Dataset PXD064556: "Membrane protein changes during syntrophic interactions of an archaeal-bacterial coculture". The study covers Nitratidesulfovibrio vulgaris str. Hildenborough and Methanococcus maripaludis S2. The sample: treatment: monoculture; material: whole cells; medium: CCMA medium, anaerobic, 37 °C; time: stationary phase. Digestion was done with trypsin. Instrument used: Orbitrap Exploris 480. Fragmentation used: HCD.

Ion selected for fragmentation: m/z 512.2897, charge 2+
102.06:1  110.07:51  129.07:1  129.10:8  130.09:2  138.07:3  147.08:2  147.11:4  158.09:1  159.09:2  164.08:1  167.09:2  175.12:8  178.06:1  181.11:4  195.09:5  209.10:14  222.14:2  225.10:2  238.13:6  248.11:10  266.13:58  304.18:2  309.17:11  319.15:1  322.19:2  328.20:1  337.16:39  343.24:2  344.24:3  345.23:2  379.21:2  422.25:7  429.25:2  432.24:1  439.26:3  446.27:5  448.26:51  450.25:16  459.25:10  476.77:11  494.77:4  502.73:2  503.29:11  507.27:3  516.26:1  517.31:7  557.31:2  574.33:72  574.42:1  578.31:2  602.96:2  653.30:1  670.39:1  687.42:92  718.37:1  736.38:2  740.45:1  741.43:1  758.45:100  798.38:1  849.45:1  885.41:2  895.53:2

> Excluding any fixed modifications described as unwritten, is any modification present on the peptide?
No reportable modification.

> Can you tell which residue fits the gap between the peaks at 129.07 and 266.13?
The match is histidine (H): gap 137.06, residue mass 137.06.

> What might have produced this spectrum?
AGHALGATGIR - 99%

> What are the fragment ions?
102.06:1 [none]  110.07:51 [immonium H]  129.07:1 [b(2)]  129.10:8 [none]  130.09:2 [none]  138.07:3 [none]  147.08:2 [none]  147.11:4 [none]  158.09:1 [y(1)-NH3]  159.09:2 [none]  164.08:1 [none]  167.09:2 [int. GH-CO]  175.12:8 [y(1)]  178.06:1 [none]  181.11:4 [int. HA-CO]  195.09:5 [int. GH]  209.10:14 [int. HA]  222.14:2 [none]  225.10:2 [none]  238.13:6 [a(3)]  248.11:10 [b(3)-H2O]  266.13:58 [b(3)]  304.18:2 [none]  309.17:11 [a(4)]  319.15:1 [b(4)-H2O]  322.19:2 [int. HAL]  328.20:1 [y(3)-NH3]  337.16:39 [b(4)]  343.24:2 [none]  344.24:3 [none]  345.23:2 [y(3)]  379.21:2 [int. GHAL]  422.25:7 [a(5)]  429.25:2 [y(4)-NH3]  432.24:1 [b(5)-H2O]  439.26:3 [y(9)-H2O²⁺]  446.27:5 [y(4)]  448.26:51 [y(9)²⁺]  450.25:16 [b(5)]  459.25:10 [none]  476.77:11 [y(10)²⁺]  494.77:4 [none]  502.73:2 [none]  503.29:11 [parent-H2O²⁺]  507.27:3 [b(6)]  516.26:1 [none]  517.31:7 [y(5)]  557.31:2 [y(6)-NH3]  574.33:72 [y(6)]  574.42:1 [none]  578.31:2 [b(7)]  602.96:2 [none]  653.30:1 [none]  670.39:1 [y(7)-NH3]  687.42:92 [y(7)]  718.37:1 [b(9)-H2O]  736.38:2 [b(9)]  740.45:1 [none]  741.43:1 [y(8)-NH3]  758.45:100 [y(8)]  798.38:1 [none]  849.45:1 [none]  885.41:2 [none]  895.53:2 [none]

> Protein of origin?
Acetyl-CoA C-acetyltransferase (MMP1212, Q6LXY2, Methanococcus maripaludis), residues 334 to 344.

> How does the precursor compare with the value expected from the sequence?
The error is +2.7 ppm relative to the theoretical m/z of 512.2883.